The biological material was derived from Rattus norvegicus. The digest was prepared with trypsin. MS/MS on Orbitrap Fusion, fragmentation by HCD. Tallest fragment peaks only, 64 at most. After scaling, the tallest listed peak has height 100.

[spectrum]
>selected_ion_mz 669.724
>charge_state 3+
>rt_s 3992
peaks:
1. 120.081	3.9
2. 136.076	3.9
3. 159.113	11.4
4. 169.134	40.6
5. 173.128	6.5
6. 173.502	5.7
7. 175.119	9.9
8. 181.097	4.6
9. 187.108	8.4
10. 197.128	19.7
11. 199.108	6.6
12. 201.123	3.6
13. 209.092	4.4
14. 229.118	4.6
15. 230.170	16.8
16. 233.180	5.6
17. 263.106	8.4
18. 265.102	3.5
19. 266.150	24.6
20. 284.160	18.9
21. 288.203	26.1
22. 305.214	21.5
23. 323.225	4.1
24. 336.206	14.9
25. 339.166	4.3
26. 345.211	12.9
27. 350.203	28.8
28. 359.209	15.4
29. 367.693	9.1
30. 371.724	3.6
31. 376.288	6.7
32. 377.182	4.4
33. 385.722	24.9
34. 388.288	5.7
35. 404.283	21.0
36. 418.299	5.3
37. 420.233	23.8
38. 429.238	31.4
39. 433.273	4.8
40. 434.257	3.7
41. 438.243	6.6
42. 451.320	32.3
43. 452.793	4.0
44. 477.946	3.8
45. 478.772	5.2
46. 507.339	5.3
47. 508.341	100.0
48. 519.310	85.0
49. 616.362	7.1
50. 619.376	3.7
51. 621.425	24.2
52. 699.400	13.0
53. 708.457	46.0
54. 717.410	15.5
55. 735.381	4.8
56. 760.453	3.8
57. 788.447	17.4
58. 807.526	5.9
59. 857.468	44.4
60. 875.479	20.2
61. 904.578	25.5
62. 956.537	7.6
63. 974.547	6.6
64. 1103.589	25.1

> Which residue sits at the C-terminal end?
That is lysine (K).

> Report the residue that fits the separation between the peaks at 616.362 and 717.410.
The residue mass of threonine (T) is 101.048, which matches the gap of 101.048.

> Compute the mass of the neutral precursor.
Computed: 2006.150 Da. Method: (m/z − 1.00728) × 3.

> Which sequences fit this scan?
1. [+304.2071]-VDPTASVEPVSLGK[+304.2071] (firm)

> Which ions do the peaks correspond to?
508.341 y2; 519.310 b2; 708.457 y4; 857.468 b6-H2O; 169.134 int PV-CO; 451.320 y1; 904.578 y6; 1103.589 b8; 266.150 int PVS-H2O; 621.425 y3; 305.214 tag ion; 404.283 b1; 875.479 b6; 197.128 int PV; 284.160 int PVS; 788.447 b5; 717.410 b4; 699.400 b4-H2O; 159.113 int SV-CO; 187.108 int SV; 956.537 b7-H2O; 616.362 b3; 376.288 a1; 974.547 b7; 199.108 int PT; 173.128 int SL-CO; 807.526 y5; 181.097 int PT-H2O; 229.118 int VE; 452.793 y6 2+; 760.453 a5; 201.123 int SL

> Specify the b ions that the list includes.
b1, b2, b3, b4, b5, b6, b7 and b8.

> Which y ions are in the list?
y1, y2, y3, y4, y5 and y6.

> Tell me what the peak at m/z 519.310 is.
m/z 519.310: b2, the first 2 residues (VD), charge 1+.